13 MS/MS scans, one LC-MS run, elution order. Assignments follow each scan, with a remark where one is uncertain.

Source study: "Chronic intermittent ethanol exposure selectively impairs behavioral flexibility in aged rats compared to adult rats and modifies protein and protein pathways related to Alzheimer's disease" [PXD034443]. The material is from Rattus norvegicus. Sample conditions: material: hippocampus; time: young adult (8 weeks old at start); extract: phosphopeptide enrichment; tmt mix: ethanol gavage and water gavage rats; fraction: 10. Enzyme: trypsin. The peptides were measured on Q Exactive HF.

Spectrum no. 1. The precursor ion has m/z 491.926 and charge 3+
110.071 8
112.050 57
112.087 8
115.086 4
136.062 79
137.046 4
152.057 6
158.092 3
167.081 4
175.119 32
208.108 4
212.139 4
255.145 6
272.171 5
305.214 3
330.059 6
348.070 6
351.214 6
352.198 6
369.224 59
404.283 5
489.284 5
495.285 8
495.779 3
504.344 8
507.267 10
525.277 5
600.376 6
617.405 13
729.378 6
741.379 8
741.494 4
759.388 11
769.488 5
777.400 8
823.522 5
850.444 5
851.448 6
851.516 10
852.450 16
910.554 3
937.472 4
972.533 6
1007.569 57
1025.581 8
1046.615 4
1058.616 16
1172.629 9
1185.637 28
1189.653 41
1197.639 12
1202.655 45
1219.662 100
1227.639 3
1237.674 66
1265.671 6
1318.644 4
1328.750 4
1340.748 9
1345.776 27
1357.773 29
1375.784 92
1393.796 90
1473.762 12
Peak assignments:
175.12	y(1) +R
272.17	y(2) +P
369.22	y(3) +P
404.28	b(1) +[+304.2071]-V
617.41	b(3) +GR
851.52	b(5) +PH
158.09	y(1)-NH3
255.15	y(2)-NH3
351.21	y(3)-H2O
352.20	y(3)-NH3
525.28	y(5)-H3PO4
759.39	y(7)-H3PO4
600.38	b(3)-NH3
1007.57	b(7)-H3PO4
823.52	a(5)
1473.76	precursor
110.07	imm(H)
112.09	imm(R-NH3)
305.21	cleaved tag
Best match: [+304.2071]-VGRPHSS[+79.9663]PPR (0.90) or [+304.2071]-VGRPHS[+79.9663]SPPR (0.10)
Too few site-determining ions to place the modification firmly.

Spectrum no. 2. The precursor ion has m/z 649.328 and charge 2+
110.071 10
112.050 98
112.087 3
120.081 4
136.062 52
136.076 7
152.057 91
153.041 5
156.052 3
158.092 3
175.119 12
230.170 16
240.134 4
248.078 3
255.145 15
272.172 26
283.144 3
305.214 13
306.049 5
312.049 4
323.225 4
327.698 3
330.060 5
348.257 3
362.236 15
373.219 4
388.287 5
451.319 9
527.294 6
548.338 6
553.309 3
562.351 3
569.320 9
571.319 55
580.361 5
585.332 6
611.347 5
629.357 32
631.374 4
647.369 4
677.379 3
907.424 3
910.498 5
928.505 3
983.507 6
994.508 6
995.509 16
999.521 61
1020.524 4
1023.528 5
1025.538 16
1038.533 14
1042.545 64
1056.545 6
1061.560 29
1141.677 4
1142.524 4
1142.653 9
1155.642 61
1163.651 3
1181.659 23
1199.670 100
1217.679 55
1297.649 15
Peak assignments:
175.12	y(1) +R
272.17	y(2) +P
373.22	y(3) +T
571.32	y(5) +PT
362.24	b(1) +[+304.2071]-G
158.09	y(1)-NH3
255.15	y(2)-NH3
553.31	y(5)-H2O
629.36	b(4)-H3PO4
907.42	b(6)-H2O
928.51	b(7)-H3PO4
1297.65	precursor
112.09	imm(R-NH3)
305.21	cleaved tag
Best match: [+304.2071]-GPTS[+79.9663]PTTPR (0.90) or [+304.2071]-GPT[+79.9663]SPTTPR (0.05)
Too few site-determining ions to place the modification firmly.

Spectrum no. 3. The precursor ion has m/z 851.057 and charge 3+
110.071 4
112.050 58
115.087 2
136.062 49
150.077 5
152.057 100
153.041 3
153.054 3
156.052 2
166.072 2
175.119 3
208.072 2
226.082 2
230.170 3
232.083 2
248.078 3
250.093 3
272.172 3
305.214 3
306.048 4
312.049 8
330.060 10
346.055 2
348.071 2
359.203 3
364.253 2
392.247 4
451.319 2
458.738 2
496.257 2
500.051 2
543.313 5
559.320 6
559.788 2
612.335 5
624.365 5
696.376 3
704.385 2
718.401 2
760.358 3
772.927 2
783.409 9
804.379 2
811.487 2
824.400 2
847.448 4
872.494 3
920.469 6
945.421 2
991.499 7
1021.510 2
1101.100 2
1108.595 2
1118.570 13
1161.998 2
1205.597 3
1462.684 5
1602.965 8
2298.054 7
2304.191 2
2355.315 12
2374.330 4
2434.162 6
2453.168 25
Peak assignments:
175.12	y(1) +R
272.17	y(2) +P
359.20	y(3) +S
559.32	y(5) +SL
696.38	y(6) +H
783.41	y(7) +S
920.47	y(8) +H
1021.51	y(9) +T
1118.57	y(10) +P
559.79	y(10)²⁺
1205.60	y(11) +S
1462.68	y(13) +PC[+57.0215]
760.36	y(14)²⁺ +G
392.25	b(1) +[+304.2071]-S
945.42	b(6)
718.40	b(5)-H3PO4
847.45	b(6)-H3PO4
991.50	b(8)-H3PO4
364.25	a(1)
110.07	imm(H)
305.21	cleaved tag
Best match: [+304.2071]-SLS[+79.9663]SGESGPC[+57.0215]SPTHSHSLSPR (0.55) or [+304.2071]-SLSS[+79.9663]GESGPC[+57.0215]SPTHSHSLSPR (0.40)
Too few site-determining ions to place the modification firmly.

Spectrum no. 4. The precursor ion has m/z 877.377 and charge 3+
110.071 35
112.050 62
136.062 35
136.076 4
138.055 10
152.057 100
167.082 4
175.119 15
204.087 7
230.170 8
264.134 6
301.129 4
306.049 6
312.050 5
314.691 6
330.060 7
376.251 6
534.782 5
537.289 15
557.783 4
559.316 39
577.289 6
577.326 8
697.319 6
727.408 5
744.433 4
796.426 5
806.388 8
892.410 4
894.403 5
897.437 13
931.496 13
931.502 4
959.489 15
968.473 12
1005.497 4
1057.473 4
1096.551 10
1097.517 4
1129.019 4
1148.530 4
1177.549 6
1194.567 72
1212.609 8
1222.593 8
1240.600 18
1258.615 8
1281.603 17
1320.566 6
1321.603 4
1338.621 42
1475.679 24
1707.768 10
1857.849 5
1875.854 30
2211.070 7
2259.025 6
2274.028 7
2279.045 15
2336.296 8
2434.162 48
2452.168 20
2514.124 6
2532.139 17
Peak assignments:
175.12	y(1) +R
537.29	y(4) +PQH
697.32	y(5) +C[+57.0215]
897.44	y(7) +SL
968.47	y(8) +A
1097.52	y(9) +E
1194.57	y(10) +P
1281.60	y(11) +S
1338.62	y(12) +G
1475.68	y(13) +H
376.25	b(1) +[+304.2071]-A
1177.55	y(10)-NH3
1321.60	y(12)-NH3
1707.77	y(15)-H3PO4
1875.85	y(17)-H3PO4
559.32	b(4)-H3PO4
727.41	b(6)-H3PO4
894.40	b(7)-H3PO4
1057.47	b(8)-H3PO4
301.13	internal YH
110.07	imm(H)
136.08	imm(Y)
Best match: [+304.2071]-AGGS[+79.9663]PAS[+79.9663]YHGSPEASLC[+57.0215]PQHR (0.99)

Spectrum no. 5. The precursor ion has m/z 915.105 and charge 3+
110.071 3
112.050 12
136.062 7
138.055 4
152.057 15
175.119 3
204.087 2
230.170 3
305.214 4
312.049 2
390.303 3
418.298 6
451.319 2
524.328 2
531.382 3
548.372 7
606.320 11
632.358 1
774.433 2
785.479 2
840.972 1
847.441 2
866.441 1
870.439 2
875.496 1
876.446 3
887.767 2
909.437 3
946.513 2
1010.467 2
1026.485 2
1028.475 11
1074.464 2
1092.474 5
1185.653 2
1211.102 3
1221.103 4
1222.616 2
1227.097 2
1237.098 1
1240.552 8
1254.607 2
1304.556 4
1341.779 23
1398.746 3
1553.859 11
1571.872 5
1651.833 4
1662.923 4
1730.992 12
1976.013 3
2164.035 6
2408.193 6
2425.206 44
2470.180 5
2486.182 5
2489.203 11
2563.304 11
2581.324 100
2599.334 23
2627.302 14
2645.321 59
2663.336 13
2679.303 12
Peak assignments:
175.12	y(1) +R
606.32	y(6)
1092.47	y(10)
1304.56	y(12) +PD
418.30	b(1) +[+304.2071]-I
531.38	b(2) +L
524.33	b(7)²⁺
1651.83	b(12)
1028.48	y(10)-CH4SO
1074.46	y(10)-H2O
1240.55	y(12)-CH4SO
1341.78	b(10)-H3PO4
1553.86	b(12)-H3PO4
390.30	a(1)
909.44	precursor-NH3³⁺
110.07	imm(H)
305.21	cleaved tag
Best match: [+304.2071]-ILVSSSRPQS[+79.9663]PDHM[+15.9949]SDASVSSR (0.85) or anything else (0.15)

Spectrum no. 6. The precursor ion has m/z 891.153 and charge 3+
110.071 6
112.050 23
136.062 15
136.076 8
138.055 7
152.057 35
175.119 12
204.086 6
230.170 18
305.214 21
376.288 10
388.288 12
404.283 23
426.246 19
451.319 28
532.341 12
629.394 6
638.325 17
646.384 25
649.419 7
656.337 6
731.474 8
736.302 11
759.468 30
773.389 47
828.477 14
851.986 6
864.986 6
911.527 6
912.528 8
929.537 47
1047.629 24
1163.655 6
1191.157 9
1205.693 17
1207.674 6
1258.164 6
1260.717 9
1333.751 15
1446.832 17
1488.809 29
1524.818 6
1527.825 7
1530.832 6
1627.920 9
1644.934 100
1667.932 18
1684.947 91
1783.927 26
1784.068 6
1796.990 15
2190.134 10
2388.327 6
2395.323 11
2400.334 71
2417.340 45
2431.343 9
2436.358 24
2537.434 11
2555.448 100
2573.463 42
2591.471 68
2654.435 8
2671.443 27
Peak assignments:
175.12	y(1) +R
773.39	y(7)
1205.69	y(8) +K[+304.2071]
1333.75	y(9) +Q
1446.83	y(10) +L
1644.93	y(12) +PT
404.28	b(1) +[+304.2071]-V
532.34	b(2) +Q
646.38	b(3) +N
759.47	b(4) +L
1627.92	y(12)-NH3
864.99	y(13)-NH3²⁺
929.54	b(6)-H3PO4
376.29	a(1)
731.47	a(4)
2671.44	precursor
305.21	cleaved tag
Best match: [+304.2071]-VQNLS[+79.9663]TPTLQK[+304.2071]PNQTSAR (0.65) or [+304.2071]-VQNLST[+79.9663]PTLQK[+304.2071]PNQTSAR (0.30)
Too few site-determining ions to place the modification firmly.

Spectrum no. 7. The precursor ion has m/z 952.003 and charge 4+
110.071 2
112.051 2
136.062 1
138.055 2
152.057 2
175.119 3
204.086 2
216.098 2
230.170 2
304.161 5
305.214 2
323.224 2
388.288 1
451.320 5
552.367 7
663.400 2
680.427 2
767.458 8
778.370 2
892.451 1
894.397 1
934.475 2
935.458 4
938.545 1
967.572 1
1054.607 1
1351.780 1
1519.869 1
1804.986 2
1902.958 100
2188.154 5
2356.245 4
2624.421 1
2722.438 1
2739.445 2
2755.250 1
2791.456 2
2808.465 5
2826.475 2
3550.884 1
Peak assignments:
451.32	y(1) +K[+304.2071]
552.37	y(2) +T
680.43	y(3) +Q
767.46	y(4) +S
967.57	y(6) +SI
1054.61	y(7) +S
1351.78	y(10) +PSI
1519.87	y(12) +PA
663.40	y(3)-NH3
2188.15	b(14)-H3PO4
2356.25	b(16)-H3PO4
110.07	imm(H)
305.21	cleaved tag
Best match: [+304.2071]-SQESLTEHPS[+79.9663]EMLK[+304.2071]PAPSISSISQTK[+304.2071] (0.30) or [+304.2071]-SQES[+79.9663]LTEHPSEMLK[+304.2071]PAPSISSISQTK[+304.2071] (0.30) or [+304.2071]-SQESLT[+79.9663]EHPSEMLK[+304.2071]PAPSISSISQTK[+304.2071] (0.15) or [+304.2071]-S[+79.9663]QESLTEHPSEMLK[+304.2071]PAPSISSISQTK[+304.2071] (0.10)
Too few site-determining ions to place the modification firmly.

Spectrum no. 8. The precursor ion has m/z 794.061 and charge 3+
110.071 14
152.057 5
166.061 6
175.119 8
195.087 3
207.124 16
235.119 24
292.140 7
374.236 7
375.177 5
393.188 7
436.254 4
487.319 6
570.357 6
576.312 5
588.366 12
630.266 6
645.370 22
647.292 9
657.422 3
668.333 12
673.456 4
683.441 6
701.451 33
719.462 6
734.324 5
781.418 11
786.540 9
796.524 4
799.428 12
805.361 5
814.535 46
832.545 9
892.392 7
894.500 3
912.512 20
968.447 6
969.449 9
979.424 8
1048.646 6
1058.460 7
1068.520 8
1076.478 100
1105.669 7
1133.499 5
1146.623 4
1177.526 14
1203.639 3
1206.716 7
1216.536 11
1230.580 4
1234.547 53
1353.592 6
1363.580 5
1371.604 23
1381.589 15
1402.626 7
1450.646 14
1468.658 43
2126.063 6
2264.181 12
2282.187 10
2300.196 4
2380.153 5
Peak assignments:
175.12	y(1) +R
647.29	y(5)
734.32	y(6) +S
805.36	y(7) +A
892.39	y(8) +S
979.42	y(9) +S
1076.48	y(10) +P
1177.53	y(11) +T
1234.55	y(12) +G
1371.60	y(13) +H
1468.66	y(14) +P
799.43	b(4)
912.51	b(5) +L
1146.62	b(7) +PH
1203.64	b(8) +G
630.27	y(5)-NH3
1058.46	y(10)-H2O
1216.54	y(12)-H2O
1353.59	y(13)-H2O
1450.65	y(14)-H2O
487.32	b(2)-H3PO4
588.37	b(3)-H3PO4
668.33	b(3)-H2O
701.45	b(4)-H3PO4
781.42	b(4)-H2O
814.54	b(5)-H3PO4
894.50	b(5)-H2O
1048.65	b(7)-H3PO4
1105.67	b(8)-H3PO4
1206.72	b(9)-H3PO4
2380.15	precursor
195.09	internal HG
207.12	internal PH-CO
235.12	internal PH
292.14	internal PHG
393.19	internal PHGT
110.07	imm(H)
Best match: [+304.2071]-S[+79.9663]LTLLPHGTPSSASPC[+57.0215]SQR (0.99)

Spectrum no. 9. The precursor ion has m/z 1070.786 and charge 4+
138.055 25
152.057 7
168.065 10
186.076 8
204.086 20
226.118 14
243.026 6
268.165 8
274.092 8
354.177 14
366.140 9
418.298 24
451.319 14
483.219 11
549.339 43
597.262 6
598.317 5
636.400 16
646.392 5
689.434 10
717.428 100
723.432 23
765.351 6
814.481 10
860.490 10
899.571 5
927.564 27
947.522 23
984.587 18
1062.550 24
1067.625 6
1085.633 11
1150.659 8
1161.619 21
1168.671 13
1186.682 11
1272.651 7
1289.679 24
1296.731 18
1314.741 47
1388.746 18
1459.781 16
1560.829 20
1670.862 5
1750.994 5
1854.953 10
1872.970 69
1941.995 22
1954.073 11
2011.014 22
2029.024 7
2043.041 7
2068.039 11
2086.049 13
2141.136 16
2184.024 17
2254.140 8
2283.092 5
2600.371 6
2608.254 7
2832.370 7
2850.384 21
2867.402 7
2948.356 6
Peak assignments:
451.32	y(1) +K[+304.2071]
636.40	y(3) +GQ
723.43	y(4) +S
860.49	y(5) +H
947.52	y(6) +S
1062.55	y(7) +D
1161.62	y(8) +V
1289.68	y(9) +Q
1388.75	y(10) +V
1459.78	y(11) +A
1560.83	y(12) +T
1872.97	y(15) +PSQ
2184.02	y(18) +GSS[+79.9663]
2283.09	y(19) +V
418.30	b(1) +[+304.2071]-I
549.34	b(2) +M
646.39	b(3) +P
717.43	b(4) +A
814.48	b(5) +P
927.56	b(6) +L
984.59	b(7) +G
1085.63	b(8) +T
1186.68	b(9) +T
1314.74	b(10) +Q
1272.65	y(9)-NH3
1854.95	y(15)-H2O
1942.00	y(16)-H3PO4
2029.02	y(17)-H3PO4
2086.05	y(18)-H3PO4
2948.36	y(25)-H2O
1067.63	b(8)-H2O
1168.67	b(9)-H2O
1296.73	b(10)-H2O
689.43	a(4)
899.57	a(6)
226.12	internal QP
268.17	internal PLG
354.18	internal QPQ
483.22	internal PQQE
597.26	internal PQQEN
598.32	internal PLGTTQ
Best match: [+304.2071]-IMPAPLGTTQPQQENSVGSS[+79.9663]PSQTAVQVDSHSGQK[+304.2071] (0.80) or [+304.2071]-IMPAPLGTTQPQQENSVGS[+79.9663]SPSQTAVQVDSHSGQK[+304.2071] (0.10) or [+304.2071]-IMPAPLGTTQPQQENSVGSSPS[+79.9663]QTAVQVDSHSGQK[+304.2071] (0.05)
Too few site-determining ions to place the modification firmly.

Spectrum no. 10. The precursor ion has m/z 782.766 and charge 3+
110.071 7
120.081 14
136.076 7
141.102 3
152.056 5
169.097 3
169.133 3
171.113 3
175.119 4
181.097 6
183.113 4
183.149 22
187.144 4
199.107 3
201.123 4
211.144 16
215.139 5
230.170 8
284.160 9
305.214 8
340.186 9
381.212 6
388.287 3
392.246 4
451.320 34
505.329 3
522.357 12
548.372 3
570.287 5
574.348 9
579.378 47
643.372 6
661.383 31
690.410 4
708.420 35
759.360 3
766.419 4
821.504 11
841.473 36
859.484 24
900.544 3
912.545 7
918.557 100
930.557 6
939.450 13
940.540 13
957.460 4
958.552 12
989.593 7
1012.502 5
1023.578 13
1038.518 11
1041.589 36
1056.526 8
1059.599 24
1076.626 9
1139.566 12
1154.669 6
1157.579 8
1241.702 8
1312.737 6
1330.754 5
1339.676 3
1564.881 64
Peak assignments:
451.32	y(1) +K[+304.2071]
522.36	y(2) +A
579.38	y(3) +G
708.42	y(4) +E
821.50	y(5) +L
918.56	y(6) +P
989.59	y(7) +A
1076.63	y(8) +S
392.25	b(1) +[+304.2071]-S
505.33	b(2) +L
759.36	b(4) +SS[+79.9663]
957.46	b(6) +PT
1056.53	b(7) +V
1157.58	b(8) +T
690.41	y(4)-H2O
900.54	y(6)-H2O
574.35	b(3)-H2O
661.38	b(4)-H3PO4
859.48	b(6)-H3PO4
939.45	b(6)-H2O
958.55	b(7)-H3PO4
1038.52	b(7)-H2O
1059.60	b(8)-H3PO4
1139.57	b(8)-H2O
1339.68	b(10)-H2O
1330.75	b(11)-H3PO4
141.10	internal AP-CO
169.10	internal AP
171.11	internal PT-CO
181.10	internal PT-H2O
183.11	internal LS-H2O
183.15	internal PL-CO
187.14	internal TL-CO
199.11	internal PT
201.12	internal LS
211.14	internal PL
215.14	internal TL
340.19	internal PLE
305.21	cleaved tag
Best match: [+304.2071]-SLSS[+79.9663]PTVTLSAPLEGAK[+304.2071] (0.55) or [+304.2071]-SLS[+79.9663]SPTVTLSAPLEGAK[+304.2071] (0.45)
Too few site-determining ions to place the modification firmly.

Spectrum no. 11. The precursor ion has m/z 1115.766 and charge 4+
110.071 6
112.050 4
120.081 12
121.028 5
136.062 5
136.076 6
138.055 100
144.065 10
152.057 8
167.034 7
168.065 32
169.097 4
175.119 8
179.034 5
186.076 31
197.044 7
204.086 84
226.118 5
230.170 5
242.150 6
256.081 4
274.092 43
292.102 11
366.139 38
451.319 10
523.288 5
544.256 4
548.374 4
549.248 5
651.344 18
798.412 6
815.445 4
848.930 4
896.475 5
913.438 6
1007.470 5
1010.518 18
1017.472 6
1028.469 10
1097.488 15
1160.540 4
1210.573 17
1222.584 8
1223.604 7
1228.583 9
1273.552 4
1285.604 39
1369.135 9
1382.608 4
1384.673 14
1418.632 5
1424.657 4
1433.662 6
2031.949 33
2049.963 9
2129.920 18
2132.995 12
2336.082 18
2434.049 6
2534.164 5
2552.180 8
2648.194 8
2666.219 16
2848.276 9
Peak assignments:
175.12	y(1) +R
896.48	y(8)
1010.52	y(9) +N
2129.92	y(19)
1382.61	y(25)²⁺
523.29	b(2) +[+304.2071]-SM
651.34	b(3) +Q
798.41	b(4) +F
913.44	b(5) +D
1028.47	b(6) +D
1228.58	b(8) +SI
1285.60	b(9) +G
1384.67	b(10) +V
2031.95	y(19)-H3PO4
2133.00	y(20)-H3PO4
1273.55	y(23)-NH3²⁺
2552.18	y(24)-H3PO4
2666.22	y(25)-H3PO4
1369.14	y(26)-H3PO4²⁺
1097.49	b(7)-H2O
1210.57	b(8)-H2O
110.07	imm(H)
120.08	imm(F)
Best match: [+304.2071]-SMQFDDSIGVLQANSQGFTPPGMDRSS[+79.9663]PDNSPVHGMLR (0.65) or [+304.2071]-SMQFDDSIGVLQANSQGFTPPGMDRS[+79.9663]SPDNSPVHGMLR (0.15) or [+304.2071]-SMQFDDSIGVLQANSQGFT[+79.9663]PPGMDRSSPDNSPVHGMLR (0.05)
Too few site-determining ions to place the modification firmly.

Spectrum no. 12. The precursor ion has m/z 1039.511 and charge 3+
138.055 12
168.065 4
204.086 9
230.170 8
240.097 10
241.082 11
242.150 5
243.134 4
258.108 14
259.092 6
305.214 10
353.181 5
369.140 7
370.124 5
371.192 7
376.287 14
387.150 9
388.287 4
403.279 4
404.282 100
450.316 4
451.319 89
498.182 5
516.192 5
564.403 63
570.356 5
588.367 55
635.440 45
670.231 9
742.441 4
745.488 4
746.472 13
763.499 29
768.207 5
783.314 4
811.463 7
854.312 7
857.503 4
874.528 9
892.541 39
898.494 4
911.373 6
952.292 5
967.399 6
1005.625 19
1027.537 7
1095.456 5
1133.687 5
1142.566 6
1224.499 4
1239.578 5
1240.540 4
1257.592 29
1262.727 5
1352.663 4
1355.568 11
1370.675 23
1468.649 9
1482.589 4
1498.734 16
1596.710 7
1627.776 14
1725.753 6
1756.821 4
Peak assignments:
451.32	y(1) +K[+304.2071]
564.40	y(2) +I
635.44	y(3) +A
763.50	y(4) +Q
892.54	y(5) +E
1005.63	y(6) +L
1133.69	y(7) +Q
1262.73	y(8) +E
404.28	b(1) +[+304.2071]-V
588.37	b(3) +PS
742.44	b(5) +PG
1240.54	b(9)
1355.57	b(10) +D
1468.65	b(11) +L
1596.71	b(12) +Q
1725.75	b(13) +E
745.49	y(4)-H2O
746.47	y(4)-NH3
874.53	y(5)-H2O
570.36	b(3)-H2O
811.46	b(6)-H3PO4
898.49	b(7)-H3PO4
1027.54	b(8)-H3PO4
1142.57	b(9)-H3PO4
1257.59	b(10)-H3PO4
1370.68	b(11)-H3PO4
1498.73	b(12)-H3PO4
1627.78	b(13)-H3PO4
1756.82	b(14)-H3PO4
376.29	a(1)
240.10	internal QE-H2O
241.08	internal EE-H2O
242.15	internal LQ
243.13	internal LE
258.11	internal QE
259.09	internal EE
353.18	internal LQE-H2O
369.14	internal QEE-H2O
371.19	internal LQE
387.15	internal QEE
516.19	internal QEEE
305.21	cleaved tag
Best match: [+304.2071]-VPSPGS[+79.9663]SEDDLQEEEQLEQAIK[+304.2071] (0.60) or [+304.2071]-VPSPGSS[+79.9663]EDDLQEEEQLEQAIK[+304.2071] (0.35)
Too few site-determining ions to place the modification firmly.

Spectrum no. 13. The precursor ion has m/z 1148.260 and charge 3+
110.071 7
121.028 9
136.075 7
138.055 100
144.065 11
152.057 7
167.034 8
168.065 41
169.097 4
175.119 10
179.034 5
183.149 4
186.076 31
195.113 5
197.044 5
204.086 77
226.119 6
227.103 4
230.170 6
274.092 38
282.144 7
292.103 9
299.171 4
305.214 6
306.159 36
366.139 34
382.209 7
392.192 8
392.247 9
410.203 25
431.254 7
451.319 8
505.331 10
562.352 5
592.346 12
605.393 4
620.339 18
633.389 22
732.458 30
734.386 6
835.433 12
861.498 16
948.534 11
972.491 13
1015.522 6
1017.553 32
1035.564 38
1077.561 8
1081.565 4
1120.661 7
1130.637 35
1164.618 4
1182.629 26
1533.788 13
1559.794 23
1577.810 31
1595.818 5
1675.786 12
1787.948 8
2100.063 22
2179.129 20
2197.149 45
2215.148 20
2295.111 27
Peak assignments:
175.12	y(1) +R
306.16	y(2) +M
734.39	y(6)
835.43	y(7) +T
972.49	y(8) +H
1182.63	y(10) +PI
1675.79	y(15)
2295.11	y(21)
392.25	b(1) +[+304.2071]-S
505.33	b(2) +L
562.35	b(3) +G
633.39	b(4) +A
732.46	b(5) +V
861.50	b(6) +E
948.53	b(7) +S
1035.56	b(8) +S
1164.62	y(10)-H2O
1577.81	y(15)-H3PO4
1787.95	y(17)-H3PO4
2197.15	y(21)-H3PO4
1017.55	b(8)-H2O
1130.64	b(9)-H2O
605.39	a(4)
169.10	internal PA
195.11	internal PP
226.12	internal QP
282.14	internal PPS
410.20	internal PPSQ
620.34	internal PPSQPL
110.07	imm(H)
305.21	cleaved tag
Best match: [+304.2071]-SLGAVESSLPPSQPLPAGTS[+79.9663]PIHTSLLDMR (0.90) or [+304.2071]-SLGAVESSLPPSQPLPAGT[+79.9663]SPIHTSLLDMR (0.05)
Too few site-determining ions to place the modification firmly.